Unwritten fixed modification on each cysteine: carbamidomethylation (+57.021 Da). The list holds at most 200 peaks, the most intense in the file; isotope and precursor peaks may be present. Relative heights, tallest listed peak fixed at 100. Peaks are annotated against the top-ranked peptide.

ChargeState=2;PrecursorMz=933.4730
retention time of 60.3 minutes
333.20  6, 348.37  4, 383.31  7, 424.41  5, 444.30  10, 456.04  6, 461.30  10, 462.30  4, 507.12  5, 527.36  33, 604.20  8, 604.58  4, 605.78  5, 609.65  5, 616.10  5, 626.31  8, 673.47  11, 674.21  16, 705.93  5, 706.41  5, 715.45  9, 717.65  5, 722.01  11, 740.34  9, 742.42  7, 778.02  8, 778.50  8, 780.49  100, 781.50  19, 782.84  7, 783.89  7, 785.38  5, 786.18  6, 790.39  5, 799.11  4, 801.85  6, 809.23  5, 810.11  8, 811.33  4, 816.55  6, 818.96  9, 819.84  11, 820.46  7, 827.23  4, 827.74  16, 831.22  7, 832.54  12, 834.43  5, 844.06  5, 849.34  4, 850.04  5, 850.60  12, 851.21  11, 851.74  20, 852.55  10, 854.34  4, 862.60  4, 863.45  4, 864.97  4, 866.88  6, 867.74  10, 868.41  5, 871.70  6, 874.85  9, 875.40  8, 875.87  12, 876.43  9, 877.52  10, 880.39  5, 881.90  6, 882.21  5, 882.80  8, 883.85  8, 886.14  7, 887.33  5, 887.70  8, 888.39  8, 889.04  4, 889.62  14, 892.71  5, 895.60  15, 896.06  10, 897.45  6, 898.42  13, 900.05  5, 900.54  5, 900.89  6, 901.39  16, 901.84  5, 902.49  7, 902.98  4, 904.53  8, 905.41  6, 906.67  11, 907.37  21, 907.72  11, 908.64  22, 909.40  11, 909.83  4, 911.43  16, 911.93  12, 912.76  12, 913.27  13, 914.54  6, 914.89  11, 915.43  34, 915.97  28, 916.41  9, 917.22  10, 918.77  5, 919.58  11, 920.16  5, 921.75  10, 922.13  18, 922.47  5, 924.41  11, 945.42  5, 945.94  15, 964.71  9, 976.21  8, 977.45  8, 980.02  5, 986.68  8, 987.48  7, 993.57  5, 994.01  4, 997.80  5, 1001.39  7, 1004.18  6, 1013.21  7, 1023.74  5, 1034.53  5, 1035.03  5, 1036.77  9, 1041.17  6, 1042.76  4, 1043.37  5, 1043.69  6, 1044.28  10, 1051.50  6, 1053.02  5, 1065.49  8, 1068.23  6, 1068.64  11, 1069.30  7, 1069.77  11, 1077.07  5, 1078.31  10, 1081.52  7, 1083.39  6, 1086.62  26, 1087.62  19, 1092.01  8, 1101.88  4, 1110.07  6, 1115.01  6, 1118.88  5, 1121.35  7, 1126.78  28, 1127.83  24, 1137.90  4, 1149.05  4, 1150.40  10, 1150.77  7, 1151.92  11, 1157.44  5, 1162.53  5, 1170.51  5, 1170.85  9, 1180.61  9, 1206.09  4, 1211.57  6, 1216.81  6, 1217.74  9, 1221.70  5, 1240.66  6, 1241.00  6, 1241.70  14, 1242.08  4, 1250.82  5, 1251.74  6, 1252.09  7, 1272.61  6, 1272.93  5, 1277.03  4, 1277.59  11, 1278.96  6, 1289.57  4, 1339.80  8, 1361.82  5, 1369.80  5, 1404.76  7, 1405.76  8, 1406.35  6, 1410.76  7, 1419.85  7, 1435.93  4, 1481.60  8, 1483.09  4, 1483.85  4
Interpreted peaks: y5 527.36, y6 626.31, y8 780.49, y8+i 781.50, y9 851.74, y9+i 852.55, p-18^2 924.41, y10 964.71, b9-18 1068.64, b9 1086.62, b9+i 1087.62, b11 1240.66, y12 1251.74, b12 1339.80, b13 1410.76
Likeliest peptide: NGQWEWTLAPGVAPSPR 99%
Theoretical neutral mass: 1864.9220 Da
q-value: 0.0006

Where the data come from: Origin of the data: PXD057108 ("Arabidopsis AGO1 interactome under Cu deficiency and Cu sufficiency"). The biological source of the sample is Arabidopsis thaliana. Experimental condition: strain: Col-0; material: seedlings; time: 12 days growth; extract: Strep-Tactin affinity purification of TST-AGO1 complexes. Peptides were produced with trypsin as the protease. For these measurements the instrument was Orbitrap Fusion and fragmentation was done by CID. The fragment scans are low resolution (about ±0.5 m/z).